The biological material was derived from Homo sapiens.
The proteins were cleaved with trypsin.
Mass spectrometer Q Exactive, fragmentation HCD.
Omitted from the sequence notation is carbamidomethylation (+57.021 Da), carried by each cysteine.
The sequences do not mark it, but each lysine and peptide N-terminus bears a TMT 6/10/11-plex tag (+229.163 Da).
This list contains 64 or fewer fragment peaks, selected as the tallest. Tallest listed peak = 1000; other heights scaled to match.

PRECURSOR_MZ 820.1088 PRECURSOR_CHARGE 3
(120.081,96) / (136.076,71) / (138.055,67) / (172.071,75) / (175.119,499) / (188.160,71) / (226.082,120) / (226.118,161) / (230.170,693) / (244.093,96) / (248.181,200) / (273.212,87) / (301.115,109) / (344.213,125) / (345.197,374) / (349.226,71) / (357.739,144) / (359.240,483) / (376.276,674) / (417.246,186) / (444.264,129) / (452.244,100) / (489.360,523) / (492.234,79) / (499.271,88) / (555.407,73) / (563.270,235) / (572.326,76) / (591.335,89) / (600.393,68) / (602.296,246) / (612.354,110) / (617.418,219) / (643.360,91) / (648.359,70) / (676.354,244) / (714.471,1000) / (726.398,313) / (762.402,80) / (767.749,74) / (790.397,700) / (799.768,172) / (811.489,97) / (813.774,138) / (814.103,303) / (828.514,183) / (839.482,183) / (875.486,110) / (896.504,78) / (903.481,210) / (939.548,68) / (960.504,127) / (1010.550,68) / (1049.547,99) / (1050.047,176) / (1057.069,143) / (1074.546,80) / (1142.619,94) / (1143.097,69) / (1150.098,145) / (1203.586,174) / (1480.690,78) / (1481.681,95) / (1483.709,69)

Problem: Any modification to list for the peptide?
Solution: Yes - oxidation on M2.

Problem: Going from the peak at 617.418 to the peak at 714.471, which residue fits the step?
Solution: Here the gap is 97.053, a match for proline (P) with its residue mass of 97.053.

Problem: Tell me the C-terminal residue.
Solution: The residue is lysine (K).

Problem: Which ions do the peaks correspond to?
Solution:
y1 376.276
y2 489.360
y3 617.418
y4 714.471
y4++ 357.739
y5 828.514
b1 345.197
b2 492.234
b3 563.270
b4 676.354
b5 790.397
b6 903.481
b7 960.504
b8 1074.546
b9 1203.586
y3-NH3 600.393
y4-NH3++ 349.226
y5-NH3 811.489
y6-NH3 939.548
b3-CH4SO 499.271
b4-CH4SO 612.354
b5-CH4SO 726.398
b6-CH4SO 839.482
b7-CH4SO 896.504
b8-CH4SO 1010.550
a4 648.359
a5 762.402
a6 875.486
precursor-H2O+++ 814.103
int GN 172.071
int NE-H2O 226.082
int PQ 226.118
int NE 244.093
int GNE 301.115
whole tag 230.170

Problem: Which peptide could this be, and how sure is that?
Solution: DM(ox)ALNIGNEIDAQNPQIK 0.99

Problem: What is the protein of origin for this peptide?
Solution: Synaptosomal-associated protein 23 (SNAP23, O00161), residues 168 to 185.

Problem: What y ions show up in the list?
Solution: y1, y2, y3, y4 and y5.

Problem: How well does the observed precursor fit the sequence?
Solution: theoretical_mz=820.1052; error=+4.3 ppm.